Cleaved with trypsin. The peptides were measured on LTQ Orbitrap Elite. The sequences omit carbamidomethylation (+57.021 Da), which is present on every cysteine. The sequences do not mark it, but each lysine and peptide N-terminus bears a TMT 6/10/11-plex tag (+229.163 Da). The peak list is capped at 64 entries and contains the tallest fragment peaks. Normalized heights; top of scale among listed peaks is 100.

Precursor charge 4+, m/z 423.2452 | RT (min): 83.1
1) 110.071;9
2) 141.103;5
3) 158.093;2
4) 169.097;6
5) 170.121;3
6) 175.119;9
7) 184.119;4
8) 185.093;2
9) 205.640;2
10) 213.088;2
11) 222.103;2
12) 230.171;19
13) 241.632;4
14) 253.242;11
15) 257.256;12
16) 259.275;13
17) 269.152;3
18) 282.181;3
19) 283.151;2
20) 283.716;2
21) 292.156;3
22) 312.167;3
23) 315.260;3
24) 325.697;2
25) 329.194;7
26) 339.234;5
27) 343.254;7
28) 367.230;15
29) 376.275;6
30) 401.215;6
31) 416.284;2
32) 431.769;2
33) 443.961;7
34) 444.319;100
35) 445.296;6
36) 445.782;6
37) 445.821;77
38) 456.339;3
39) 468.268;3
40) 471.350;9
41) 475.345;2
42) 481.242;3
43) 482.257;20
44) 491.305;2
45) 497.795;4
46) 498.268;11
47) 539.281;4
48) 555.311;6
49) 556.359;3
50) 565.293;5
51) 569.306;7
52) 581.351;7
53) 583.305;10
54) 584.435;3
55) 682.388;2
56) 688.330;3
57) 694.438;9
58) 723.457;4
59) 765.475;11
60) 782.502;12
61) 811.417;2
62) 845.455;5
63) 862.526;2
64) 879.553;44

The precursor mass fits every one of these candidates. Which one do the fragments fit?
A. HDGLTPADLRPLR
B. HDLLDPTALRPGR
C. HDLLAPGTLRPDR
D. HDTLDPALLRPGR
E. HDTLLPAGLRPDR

Answer: D
Ion matches (b and y): 7 for A, 6 for B, 5 for C, 12 for D and 8 for E.

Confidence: confident, 99%
Annotated peaks: immonium H = 110.071; y_1-NH3 = 158.093; y_1 = 175.119; b_1++ = 184.119; whole tag = 230.171; b_2++ = 241.632; internal PAL = 282.181; b_3-H2O++ = 283.151; b_3++ = 292.156; y_3-NH3 = 312.167; y_3 = 329.194; a_1 = 339.234; b_1 = 367.230; y_8-NH3++ = 431.769; y_4-NH3 = 468.268; b_2 = 482.257; y_9++ = 497.795; a_3 = 555.311; b_3-H2O = 565.293; y_5-NH3 = 581.351; b_3 = 583.305; y_6-NH3 = 694.438; y_7-NH3 = 765.475; y_7 = 782.502; b_5 = 811.417; y_8-NH3 = 862.526; y_8 = 879.553